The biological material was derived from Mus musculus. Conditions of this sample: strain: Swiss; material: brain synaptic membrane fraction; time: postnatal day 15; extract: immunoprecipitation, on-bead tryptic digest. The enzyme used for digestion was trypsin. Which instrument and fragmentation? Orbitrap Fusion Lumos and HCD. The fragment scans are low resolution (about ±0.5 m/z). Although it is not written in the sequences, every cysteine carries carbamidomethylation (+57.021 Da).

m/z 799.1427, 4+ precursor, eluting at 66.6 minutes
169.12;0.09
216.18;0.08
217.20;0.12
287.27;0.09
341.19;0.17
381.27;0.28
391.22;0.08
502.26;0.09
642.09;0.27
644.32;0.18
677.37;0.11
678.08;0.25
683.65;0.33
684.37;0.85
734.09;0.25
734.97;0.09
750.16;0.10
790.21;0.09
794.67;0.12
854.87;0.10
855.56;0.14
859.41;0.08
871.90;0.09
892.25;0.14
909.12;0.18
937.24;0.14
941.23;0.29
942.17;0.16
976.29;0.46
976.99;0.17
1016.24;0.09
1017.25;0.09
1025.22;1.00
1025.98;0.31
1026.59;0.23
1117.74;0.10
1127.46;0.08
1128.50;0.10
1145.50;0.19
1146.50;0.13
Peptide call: no peptide assigned
Measured neutral mass: 3192.542 Da